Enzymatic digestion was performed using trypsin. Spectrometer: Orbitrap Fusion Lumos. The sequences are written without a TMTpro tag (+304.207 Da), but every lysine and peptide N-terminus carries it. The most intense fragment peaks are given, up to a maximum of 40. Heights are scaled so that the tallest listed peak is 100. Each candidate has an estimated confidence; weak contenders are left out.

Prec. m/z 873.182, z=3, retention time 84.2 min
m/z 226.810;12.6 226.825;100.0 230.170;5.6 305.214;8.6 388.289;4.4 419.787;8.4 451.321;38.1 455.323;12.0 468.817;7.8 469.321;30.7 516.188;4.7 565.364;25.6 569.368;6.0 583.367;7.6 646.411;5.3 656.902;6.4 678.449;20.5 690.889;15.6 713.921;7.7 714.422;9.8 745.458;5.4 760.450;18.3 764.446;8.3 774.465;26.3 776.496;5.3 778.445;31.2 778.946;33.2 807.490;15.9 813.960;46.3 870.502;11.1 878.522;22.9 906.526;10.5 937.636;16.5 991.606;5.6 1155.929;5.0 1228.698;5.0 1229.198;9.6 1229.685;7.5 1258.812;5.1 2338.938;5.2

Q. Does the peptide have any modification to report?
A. No.

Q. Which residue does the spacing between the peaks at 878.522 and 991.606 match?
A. A residue mass of 113.084, that of leucine or isoleucine (L/I), matches the observed gap of 113.084.

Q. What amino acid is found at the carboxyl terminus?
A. K (lysine).

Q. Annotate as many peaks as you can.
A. intact tag at 305.214, b2 2+ at 419.787, y1 at 451.321, b3 2+ at 469.321, y2 at 565.364, b5 2+ at 583.367, b6 2+ at 656.902, y3 at 678.449, b7 2+ at 713.921, b7 2+ isotope at 714.422, b8 2+ at 778.445, b8 2+ isotope at 778.946, y4 at 807.490, b9 2+ at 813.960, b10 2+ at 870.502, y5 at 878.522, b3 at 937.636, y6 at 991.606

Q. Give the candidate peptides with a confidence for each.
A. KTVPMFNEALAELNK (near certain)

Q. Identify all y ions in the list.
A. y1, y2, y3, y4, y5 and y6.

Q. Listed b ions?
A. b2, b3, b5, b6, b7, b8, b9 and b10.

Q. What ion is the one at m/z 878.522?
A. The ion y5 gives the peak at m/z 878.522; it corresponds to the last 5 residues (AELNK), charge 1+.

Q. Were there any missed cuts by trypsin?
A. 1, on the C-terminal side of K1.